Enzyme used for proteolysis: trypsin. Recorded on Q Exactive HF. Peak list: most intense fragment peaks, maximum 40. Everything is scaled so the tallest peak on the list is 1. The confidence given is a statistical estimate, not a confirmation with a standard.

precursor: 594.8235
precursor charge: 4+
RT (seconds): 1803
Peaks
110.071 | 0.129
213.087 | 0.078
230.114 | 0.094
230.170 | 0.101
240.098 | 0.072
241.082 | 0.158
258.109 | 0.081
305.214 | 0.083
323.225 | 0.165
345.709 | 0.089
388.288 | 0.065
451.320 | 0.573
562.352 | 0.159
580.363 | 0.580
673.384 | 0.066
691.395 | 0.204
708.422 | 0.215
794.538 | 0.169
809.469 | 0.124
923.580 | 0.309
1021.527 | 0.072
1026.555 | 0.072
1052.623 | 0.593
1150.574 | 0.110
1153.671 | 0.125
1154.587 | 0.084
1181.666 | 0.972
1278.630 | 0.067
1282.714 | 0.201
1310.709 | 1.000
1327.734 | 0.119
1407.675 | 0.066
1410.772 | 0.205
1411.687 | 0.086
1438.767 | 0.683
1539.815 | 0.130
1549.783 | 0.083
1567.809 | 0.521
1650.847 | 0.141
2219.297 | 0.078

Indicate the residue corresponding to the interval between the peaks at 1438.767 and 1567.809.
The spacing of 129.042 matches glutamate (E), whose residue mass is 129.043.

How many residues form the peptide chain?
Its length is 12 residues.

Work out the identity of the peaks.
230.114 (internal TQ), 240.098 (internal EQ-H2O), 258.109 (internal EQ), 305.214 (tag ion), 345.709 (y3-H2O(2+)), 451.320 (y1), 562.352 (y2-H2O), 580.363 (y2), 691.395 (y3-NH3), 708.422 (y3), 794.538 (b2), 809.469 (y4), 923.580 (b3), 1052.623 (b4), 1153.671 (a5), 1181.666 (b5), 1282.714 (a6), 1310.709 (b6), 1410.772 (a7), 1438.767 (b7), 1539.815 (a8), 1567.809 (b8), 1650.847 (b9-H2O)

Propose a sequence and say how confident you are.
[TMTpro]-GK[TMTpro]EEEEQETQEK[TMTpro]
Confidence in the match: 99%
Could also be: none in contention

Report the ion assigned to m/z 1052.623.
The peak at m/z 1052.623 belongs to b4, i.e. the first 4 residues (GKEE), charge 1+.

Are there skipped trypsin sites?
1; cleavage was missed after K2.